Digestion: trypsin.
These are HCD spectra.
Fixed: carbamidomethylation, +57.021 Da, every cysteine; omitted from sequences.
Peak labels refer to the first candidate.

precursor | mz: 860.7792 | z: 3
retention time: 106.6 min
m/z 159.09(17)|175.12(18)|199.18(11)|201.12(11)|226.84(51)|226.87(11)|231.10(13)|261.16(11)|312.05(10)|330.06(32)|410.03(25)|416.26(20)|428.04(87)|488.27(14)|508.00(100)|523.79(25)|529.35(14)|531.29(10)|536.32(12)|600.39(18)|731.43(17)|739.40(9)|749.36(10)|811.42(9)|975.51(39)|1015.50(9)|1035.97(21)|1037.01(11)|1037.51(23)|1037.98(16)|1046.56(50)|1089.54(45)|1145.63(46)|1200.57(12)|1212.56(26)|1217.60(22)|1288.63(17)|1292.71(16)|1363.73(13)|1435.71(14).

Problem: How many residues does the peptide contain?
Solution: The peptide is 24 residues long.

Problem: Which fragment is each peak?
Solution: 175.12 [y1], 199.18 [a2], 416.26 [y4], 488.27 [b9²⁺], 523.79 [b10²⁺], 529.35 [y5], 536.32 [b5], 600.39 [y6], 731.43 [y7], 975.51 [b9], 1046.56 [b10], 1089.54 [y10], 1145.63 [b11], 1200.57 [y11-NH3], 1217.60 [y11], 1288.63 [y12], 1292.71 [b12], 1363.73 [b13], 1435.71 [y13]

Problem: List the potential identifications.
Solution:
* LLTAHPDVQAVFAQNDEMALGALR | 0.99

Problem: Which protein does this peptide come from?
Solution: Ribose import binding protein RbsB (rbsB, P02925), residues 201 to 224.

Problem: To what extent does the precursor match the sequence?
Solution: The theoretical m/z is 860.7795, which gives an error of -0.3 ppm.

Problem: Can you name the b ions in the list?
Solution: b5, b9, b10, b11, b12 and b13.